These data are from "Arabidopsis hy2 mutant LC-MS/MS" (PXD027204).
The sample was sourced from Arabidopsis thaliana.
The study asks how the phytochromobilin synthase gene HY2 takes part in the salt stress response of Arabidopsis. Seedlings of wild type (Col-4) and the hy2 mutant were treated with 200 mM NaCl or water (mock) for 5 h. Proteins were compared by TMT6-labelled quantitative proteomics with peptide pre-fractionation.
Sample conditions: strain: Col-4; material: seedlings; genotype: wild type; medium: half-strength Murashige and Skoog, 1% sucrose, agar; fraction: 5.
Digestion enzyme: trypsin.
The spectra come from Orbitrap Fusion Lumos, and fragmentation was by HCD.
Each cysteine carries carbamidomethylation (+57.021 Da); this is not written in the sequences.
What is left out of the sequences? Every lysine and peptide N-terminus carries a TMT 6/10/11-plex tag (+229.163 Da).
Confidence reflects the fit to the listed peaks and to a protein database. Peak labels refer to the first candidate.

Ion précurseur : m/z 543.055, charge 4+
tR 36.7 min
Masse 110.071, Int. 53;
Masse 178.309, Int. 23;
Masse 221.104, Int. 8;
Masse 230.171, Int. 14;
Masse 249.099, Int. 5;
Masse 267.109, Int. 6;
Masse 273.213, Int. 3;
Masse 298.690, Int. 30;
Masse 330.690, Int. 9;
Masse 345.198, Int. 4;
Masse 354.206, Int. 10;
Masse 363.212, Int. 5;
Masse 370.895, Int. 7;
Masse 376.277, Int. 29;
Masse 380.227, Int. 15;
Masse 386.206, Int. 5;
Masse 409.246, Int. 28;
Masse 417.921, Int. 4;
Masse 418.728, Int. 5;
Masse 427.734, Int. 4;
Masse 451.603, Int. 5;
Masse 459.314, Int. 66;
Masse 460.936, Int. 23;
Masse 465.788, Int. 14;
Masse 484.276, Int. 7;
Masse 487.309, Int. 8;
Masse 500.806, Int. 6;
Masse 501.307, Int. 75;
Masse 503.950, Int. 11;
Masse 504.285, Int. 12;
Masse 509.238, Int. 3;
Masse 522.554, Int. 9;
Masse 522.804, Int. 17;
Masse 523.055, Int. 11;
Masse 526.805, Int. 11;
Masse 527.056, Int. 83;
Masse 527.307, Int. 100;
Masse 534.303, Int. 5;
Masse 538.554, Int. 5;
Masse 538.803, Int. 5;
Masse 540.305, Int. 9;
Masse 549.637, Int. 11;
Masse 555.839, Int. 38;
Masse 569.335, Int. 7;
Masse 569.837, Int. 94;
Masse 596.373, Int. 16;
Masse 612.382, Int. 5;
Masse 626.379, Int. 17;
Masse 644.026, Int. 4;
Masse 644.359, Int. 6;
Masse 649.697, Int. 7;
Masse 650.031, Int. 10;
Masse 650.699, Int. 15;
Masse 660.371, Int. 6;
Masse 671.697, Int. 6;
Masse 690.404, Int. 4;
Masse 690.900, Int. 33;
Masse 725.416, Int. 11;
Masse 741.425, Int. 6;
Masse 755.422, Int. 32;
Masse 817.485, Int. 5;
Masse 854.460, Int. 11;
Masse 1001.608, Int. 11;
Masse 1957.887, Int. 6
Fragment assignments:
* 376.28 = y1
* 660.37 = y3
* 330.69 = y3++
* 345.20 = b1
* 817.49 = b3
* 409.25 = b3++
* 465.79 = b4++
* 1001.61 = b5
* 501.31 = b5++
* 569.84 = b6++
* 380.23 = b6+++
* 626.38 = b7++
* 417.92 = b7+++
* 690.90 = b8++
* 460.94 = b8+++
* 755.42 = b9++
* 503.95 = b9+++
* 549.64 = b10+++
* 459.31 = y2-CH4SO
* 596.37 = y3-CH4SO
* 298.69 = y3-CH4SO++
* 725.42 = y4-CH4SO
* 386.21 = y4-H2O++
* 854.46 = y5-CH4SO
* 527.06 = precursor-CH4SO++++
* 538.55 = precursor-H2O++++
* 538.80 = precursor-NH3++++
* 249.10 = internal-EH-H2O
* 267.11 = internal-EH
* 509.24 = internal-HIEE
* 110.07 = imm H
* 230.17 = cleaved tag
* 504.29 = b9+++ 13C
* 527.31 = precursor-CH4SO++++ 13C
Proposed peptides: {"DKDLAHIEEHM[Oxidation]K": "99%"}
Mods: oxidation on M11
Chemical formula: C86[13C]12H160N21[15N]3O28S
Monoisotopic mass: 2168.1868 Da
Share of listed intensity explained: 76%
Precursor neutral mass: 2168.191 Da